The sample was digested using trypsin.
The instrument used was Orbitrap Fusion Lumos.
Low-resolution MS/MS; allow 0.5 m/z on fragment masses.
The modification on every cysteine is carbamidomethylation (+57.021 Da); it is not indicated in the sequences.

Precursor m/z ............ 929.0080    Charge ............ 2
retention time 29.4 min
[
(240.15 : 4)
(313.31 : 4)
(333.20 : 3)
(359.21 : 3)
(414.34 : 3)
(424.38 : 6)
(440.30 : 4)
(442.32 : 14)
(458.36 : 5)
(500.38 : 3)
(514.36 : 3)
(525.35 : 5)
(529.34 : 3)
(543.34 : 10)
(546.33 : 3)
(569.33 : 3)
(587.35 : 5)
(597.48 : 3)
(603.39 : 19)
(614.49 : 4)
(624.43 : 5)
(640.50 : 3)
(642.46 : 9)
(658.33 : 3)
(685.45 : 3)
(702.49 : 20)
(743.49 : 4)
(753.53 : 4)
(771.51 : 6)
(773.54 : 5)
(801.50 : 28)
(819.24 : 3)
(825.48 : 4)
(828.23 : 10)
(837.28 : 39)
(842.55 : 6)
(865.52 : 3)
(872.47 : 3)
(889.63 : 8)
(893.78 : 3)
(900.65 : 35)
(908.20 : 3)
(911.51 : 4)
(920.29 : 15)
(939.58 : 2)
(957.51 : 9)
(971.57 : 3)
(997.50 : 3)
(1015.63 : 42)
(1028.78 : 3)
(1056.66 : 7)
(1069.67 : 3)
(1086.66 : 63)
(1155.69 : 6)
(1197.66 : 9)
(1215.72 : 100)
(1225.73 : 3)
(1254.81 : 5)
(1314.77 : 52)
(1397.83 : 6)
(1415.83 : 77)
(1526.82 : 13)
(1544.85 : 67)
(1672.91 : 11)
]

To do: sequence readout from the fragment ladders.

The precursor at m/z 929.0080 with charge 2+ has a neutral mass of 1856.001 Da.

The y ions, taken from the C-terminus, build up from water plus a proton (19.018):
y? 333.20: +314.18 = a gap that could be K/Q + W
y? 546.33: +213.13 = a gap that could be G + R, or N + V
y? 603.39: +57.06 = G
y? 702.49: +99.10 = V
y? 801.50: +99.01 = V
y? 900.65: +99.15 = V
y? 1015.63: +114.98 = D
y? 1086.66: +71.03 = A
y? 1215.72: +129.06 = E
y? 1314.77: +99.05 = V
y? 1415.83: +101.06 = T
y? 1544.85: +129.02 = E
y? 1672.91: +128.06 = K/Q
Last y ion to whole peptide (MH+): 184.10 = a gap that could be A + L/I, or P + S

b ions: N-terminus first, starting mass one proton (1.007):
b? 313.31: +312.30 = maybe R + R
b? 442.32: +129.01 = E
b? 543.34: +101.02 = T
b? 642.46: +99.12 = V
b? 771.51: +129.05 = E
b? 842.55: +71.04 = A
b? 957.51: +114.96 = D
b? 1056.66: +99.15 = V
b? 1155.69: +99.03 = V
b? 1254.81: +99.12 = V

What the steps support is [184.10](K/Q)ETVEADVVVG[213.13][314.18]; they leave the rest open.

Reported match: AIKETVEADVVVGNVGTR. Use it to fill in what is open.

The gap of 184.10 is AI, calculated 184.121.
The gap of 213.13 is NV, calculated 213.111.
The gap of 314.18 is GTR, calculated 314.170.
Calculated mass 1856.000 Da; observed 1856.001 Da.

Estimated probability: 99%
Peak assignments:
- 313.31: b3
- 333.20: y3
- 424.38: b4-H2O
- 442.32: b4
- 525.35: b5-H2O
- 529.34: y5-NH3
- 543.34: b5
- 546.33: y5
- 603.39: y6
- 614.49: a6
- 624.43: b6-H2O
- 642.46: b6
- 685.45: y7-NH3
- 702.49: y7
- 743.49: a7
- 753.53: b7-H2O
- 771.51: b7
- 801.50: y8
- 825.48: b8-NH3
- 828.23: y16-H2O 2+
- 837.28: y16 2+
- 842.55: b8
- 893.78: y17 2+
- 900.65: y9
- 920.29: parent-H2O 2+
- 939.58: b9-H2O
- 957.51: b9
- 1015.63: y10
- 1056.66: b10
- 1069.67: y11-NH3
- 1086.66: y11
- 1155.69: b11
- 1197.66: y12-H2O
- 1215.72: y12
- 1254.81: b12
- 1314.77: y13
- 1415.83: y14
- 1526.82: y15-H2O
- 1544.85: y15
- 1672.91: y16